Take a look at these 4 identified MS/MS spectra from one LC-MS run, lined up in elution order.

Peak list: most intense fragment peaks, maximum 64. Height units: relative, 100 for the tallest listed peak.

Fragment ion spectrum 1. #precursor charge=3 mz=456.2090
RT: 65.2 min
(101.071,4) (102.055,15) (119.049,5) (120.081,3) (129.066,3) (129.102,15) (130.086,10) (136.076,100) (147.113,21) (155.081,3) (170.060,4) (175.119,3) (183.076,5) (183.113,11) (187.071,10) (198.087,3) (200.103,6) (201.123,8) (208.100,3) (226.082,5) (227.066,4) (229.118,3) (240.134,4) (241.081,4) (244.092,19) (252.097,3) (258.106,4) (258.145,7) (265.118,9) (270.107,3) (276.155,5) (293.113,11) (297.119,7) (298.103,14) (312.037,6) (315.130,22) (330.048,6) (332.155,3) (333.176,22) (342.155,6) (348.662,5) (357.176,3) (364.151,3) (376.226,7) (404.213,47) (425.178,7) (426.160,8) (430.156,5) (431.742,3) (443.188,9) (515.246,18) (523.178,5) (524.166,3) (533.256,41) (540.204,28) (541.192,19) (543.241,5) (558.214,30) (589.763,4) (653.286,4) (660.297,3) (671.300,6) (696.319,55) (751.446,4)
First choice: QDAQDLYEAGEK (confident)
Modified residues: none
Molecular formula: C57H87N15O24
Mass error: +0.2 ppm
Share of listed intensity explained: 85%
Observed mass: 1365.605 Da
Interpreted peaks: a1 at 101.07 | immonium E at 102.06 | int AG at 129.07 | y1-18 at 129.10 | y1-17 at 130.09 | immonium Y at 136.08 | y1 at 147.11 | int DA at 187.07 | int AQ at 200.10 | int DL-28 at 201.12 | b2-18 at 226.08 | b2-17 at 227.07 | int DL at 229.12 | b2 at 244.09 | int EAG at 258.11 | y2-18 at 258.15 | int YE-28 at 265.12 | y2 at 276.16 | int YE at 293.11 | b3-18 at 297.12 | b3-17 at 298.10 | b3 at 315.13 | y3 at 333.18 | y6^2 at 348.66 | int QDL at 357.18 | int YEA at 364.15 | y4 at 404.21 | b4-18 at 425.18 | b4-17 at 426.16 | int DAQD at 430.16 | b4 at 443.19 | y5-18 at 515.25 | y5 at 533.26 | b5-18 at 540.20 | b5-17 at 541.19 | b5 at 558.21 | b6-18 at 653.29 | b6 at 671.30 | y6 at 696.32

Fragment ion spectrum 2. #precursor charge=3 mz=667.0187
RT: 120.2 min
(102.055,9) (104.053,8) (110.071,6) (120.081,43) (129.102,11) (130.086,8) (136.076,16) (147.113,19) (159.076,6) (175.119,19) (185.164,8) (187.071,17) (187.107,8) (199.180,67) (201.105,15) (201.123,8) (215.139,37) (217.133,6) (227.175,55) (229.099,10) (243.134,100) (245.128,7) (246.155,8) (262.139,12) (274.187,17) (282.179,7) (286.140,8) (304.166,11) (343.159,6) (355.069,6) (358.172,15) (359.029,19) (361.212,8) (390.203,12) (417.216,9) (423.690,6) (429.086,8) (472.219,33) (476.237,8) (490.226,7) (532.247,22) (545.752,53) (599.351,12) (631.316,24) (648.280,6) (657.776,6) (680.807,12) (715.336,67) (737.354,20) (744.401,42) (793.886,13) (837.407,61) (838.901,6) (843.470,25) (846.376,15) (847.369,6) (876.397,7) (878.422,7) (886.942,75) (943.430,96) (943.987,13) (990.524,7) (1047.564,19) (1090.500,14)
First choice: ILVSLLQANRNEGDDVDK (confident)
Modified residues: none
Molecular formula: C84H143N25O31
Mass error: -2.0 ppm
Share of listed intensity explained: 30%
Observed mass: 1998.034 Da
Interpreted peaks: immonium E at 102.06 | y1-18 at 129.10 | y1-17 at 130.09 | y1 at 147.11 | a2 at 199.18 | b2 at 227.18 | y2 at 262.14 | y3 at 361.21 | y4 at 476.24 | y6 at 648.28 | y12^2 at 680.81 | y13^2 at 737.35 | y14^2 at 793.89 | y15^2 at 837.41 | y16-17^2 at 878.42 | y16^2 at 886.94

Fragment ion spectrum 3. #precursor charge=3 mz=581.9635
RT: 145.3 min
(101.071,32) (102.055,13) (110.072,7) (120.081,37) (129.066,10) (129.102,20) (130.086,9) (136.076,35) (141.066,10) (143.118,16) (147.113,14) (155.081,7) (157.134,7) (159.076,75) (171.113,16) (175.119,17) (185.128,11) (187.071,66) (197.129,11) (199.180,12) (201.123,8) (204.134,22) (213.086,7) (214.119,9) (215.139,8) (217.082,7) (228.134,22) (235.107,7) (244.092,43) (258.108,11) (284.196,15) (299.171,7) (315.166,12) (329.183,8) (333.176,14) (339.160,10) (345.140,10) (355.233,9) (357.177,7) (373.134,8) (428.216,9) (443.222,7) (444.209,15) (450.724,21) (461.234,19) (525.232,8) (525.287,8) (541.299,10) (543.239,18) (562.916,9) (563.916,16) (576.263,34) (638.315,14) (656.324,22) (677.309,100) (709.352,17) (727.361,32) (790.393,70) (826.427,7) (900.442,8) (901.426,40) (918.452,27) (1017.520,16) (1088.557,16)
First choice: DAGEGLLAVQITDQEGK (confident)
Modified residues: none
Molecular formula: C73H122N20O29
Mass error: +0.0 ppm
Share of listed intensity explained: 82%
Observed mass: 1742.869 Da
Interpreted peaks: immonium Q at 101.07 | immonium E at 102.06 | int AG at 129.07 | y1-18 at 129.10 | y1-17 at 130.09 | int GL-28 at 143.12 | y1 at 147.11 | int LA-28 at 157.13 | a2 at 159.08 | int GL at 171.11 | int LA at 185.13 | b2 at 187.07 | int IT-18 at 197.13 | y2 at 204.13 | int IT at 215.14 | int TD at 217.08 | int VQ at 228.13 | b3 at 244.09 | int QE at 258.11 | int GLL at 284.20 | int AVQ at 299.17 | y3-18 at 315.17 | y3 at 333.18 | y6^2 at 339.16 | a4 at 345.14 | int GLLA at 355.23 | int GEGL at 357.18 | b4 at 373.13 | y4-18 at 443.22 | y4-17 at 444.21 | y8-18^2 at 450.72 | y4 at 461.23 | b6-18 at 525.23 | b6 at 543.24 | y5 at 576.26 | b7-18 at 638.32 | b7 at 656.32 | y6 at 677.31 | b8-18 at 709.35 | b8 at 727.36 | y7 at 790.39 | b9 at 826.43 | y8-18 at 900.44 | y8-17 at 901.43 | y8 at 918.45 | y9 at 1017.52 | y10 at 1088.56

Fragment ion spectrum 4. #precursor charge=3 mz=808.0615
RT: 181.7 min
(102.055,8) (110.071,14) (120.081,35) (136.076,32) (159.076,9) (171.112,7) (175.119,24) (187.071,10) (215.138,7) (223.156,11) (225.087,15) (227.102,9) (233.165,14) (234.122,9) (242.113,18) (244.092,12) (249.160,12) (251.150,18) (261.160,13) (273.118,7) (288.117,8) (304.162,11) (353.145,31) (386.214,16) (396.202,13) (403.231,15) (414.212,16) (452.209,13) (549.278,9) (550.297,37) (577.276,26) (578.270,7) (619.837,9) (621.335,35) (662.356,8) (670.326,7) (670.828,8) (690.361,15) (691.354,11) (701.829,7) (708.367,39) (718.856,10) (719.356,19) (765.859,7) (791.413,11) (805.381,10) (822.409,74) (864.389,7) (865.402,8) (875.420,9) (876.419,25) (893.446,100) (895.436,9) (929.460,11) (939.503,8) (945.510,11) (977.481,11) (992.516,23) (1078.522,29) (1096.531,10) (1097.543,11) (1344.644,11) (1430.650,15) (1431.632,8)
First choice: [Carbamyl]-STYYITGESKEQVANSAFVER (fairly confident)
Modified residues: carbamylation on the N-terminus
Molecular formula: C105H160N28O38
Mass error: +7.4 ppm
Share of listed intensity explained: 50%
Observed mass: 2421.163 Da
Interpreted peaks: immonium E at 102.06 | immonium F at 120.08 | immonium Y at 136.08 | int TG at 159.08 | int VA at 171.11 | y1 at 175.12 | int GE at 187.07 | int IT at 215.14 | int ANS at 273.12 | int TGE at 288.12 | y2 at 304.16 | y3 at 403.23 | y4 at 550.30 | b10-18^2 at 578.27 | y5 at 621.34 | y6-18 at 690.36 | y6 at 708.37 | y7-17 at 805.38 | y7 at 822.41 | y8 at 893.45 | y9 at 992.52 | b12 at 1430.65

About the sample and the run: Sample: Homo sapiens. Digestion protease: trypsin. Fragmentation was done with HCD.